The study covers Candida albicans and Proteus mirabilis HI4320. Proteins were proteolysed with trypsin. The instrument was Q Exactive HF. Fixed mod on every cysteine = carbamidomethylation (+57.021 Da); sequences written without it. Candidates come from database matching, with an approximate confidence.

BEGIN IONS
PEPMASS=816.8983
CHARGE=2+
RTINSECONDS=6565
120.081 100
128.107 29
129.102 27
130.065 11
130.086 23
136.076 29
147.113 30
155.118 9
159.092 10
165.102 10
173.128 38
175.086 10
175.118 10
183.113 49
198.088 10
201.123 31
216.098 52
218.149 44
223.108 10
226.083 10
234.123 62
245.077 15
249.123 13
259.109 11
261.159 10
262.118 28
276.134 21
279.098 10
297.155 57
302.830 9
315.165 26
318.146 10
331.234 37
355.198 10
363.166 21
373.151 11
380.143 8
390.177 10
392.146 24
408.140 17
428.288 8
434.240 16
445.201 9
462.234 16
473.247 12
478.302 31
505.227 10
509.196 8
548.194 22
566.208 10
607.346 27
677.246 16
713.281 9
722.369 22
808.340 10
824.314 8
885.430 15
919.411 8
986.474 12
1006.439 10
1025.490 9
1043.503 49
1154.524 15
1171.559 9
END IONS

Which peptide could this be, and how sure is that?
VTNFQGTYDEFLAK (0.99)

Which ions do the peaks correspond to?
120.081 imm. F; 234.123 internal NF-CO; 297.155 b3-H2O; 216.098 internal TN; 1043.503 y9; 183.113 b2-H2O; 218.149 y2; 173.128 a2; 331.234 y3; 201.123 b2; 478.302 y4; 147.113 y1; 136.076 imm. Y; 262.118 internal NF; 607.346 y5; 129.102 y1-H2O; 315.165 b3; 392.146 internal DEF; 130.086 y1-NH3; 722.369 y6; 276.134 internal FQ; 363.166 internal TNF; 408.140 internal YDE; 462.234 b4; 434.240 a4; 245.077 internal DE; 885.430 y7; 1154.524 y10-NH3; 986.474 y8; 390.177 internal NFQ; 198.088 internal TN-H2O; 505.227 internal DEFL; 261.159 internal FL; 279.098 internal YD; 1171.559 y10; 445.201 b4-NH3; 1025.490 y9-H2O; 380.143 internal TYD

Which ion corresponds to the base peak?
The ion imm. F accounts for m/z 120.081: the immonium ion of phenylalanine.